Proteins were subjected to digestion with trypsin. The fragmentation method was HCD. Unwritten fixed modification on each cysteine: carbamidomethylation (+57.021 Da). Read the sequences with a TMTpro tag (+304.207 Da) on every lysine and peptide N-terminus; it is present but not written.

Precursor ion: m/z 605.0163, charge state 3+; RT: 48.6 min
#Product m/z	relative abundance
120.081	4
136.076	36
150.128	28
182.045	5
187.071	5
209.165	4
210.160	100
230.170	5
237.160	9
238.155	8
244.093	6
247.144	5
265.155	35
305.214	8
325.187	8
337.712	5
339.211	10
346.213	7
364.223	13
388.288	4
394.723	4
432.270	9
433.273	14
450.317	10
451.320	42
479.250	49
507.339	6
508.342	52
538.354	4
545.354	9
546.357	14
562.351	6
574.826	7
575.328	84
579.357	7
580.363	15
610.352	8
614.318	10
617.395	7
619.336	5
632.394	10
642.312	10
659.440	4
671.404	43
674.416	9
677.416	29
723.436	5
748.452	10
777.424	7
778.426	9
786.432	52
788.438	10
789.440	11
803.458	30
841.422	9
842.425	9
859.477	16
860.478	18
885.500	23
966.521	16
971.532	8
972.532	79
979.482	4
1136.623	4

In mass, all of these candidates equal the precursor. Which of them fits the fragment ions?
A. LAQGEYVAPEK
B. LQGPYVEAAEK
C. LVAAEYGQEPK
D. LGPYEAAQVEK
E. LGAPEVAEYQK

Final answer: A, LAQGEYVAPEK. Matches among the b and y ions: 10 for A, 3 for B, 5 for C, 2 for D and 2 for E.

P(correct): 0.98
Peak annotations: 136.076 -> Imm-Y; 305.214 -> cleaved tag; 339.211 -> y3 2+; 451.320 -> y1; 562.351 -> y2-H2O; 580.363 -> y2; 617.395 -> b3; 674.416 -> b4; 677.416 -> y3; 748.452 -> y4; 786.432 -> b5-NH3; 803.458 -> b5; 966.521 -> b6; 1136.623 -> b8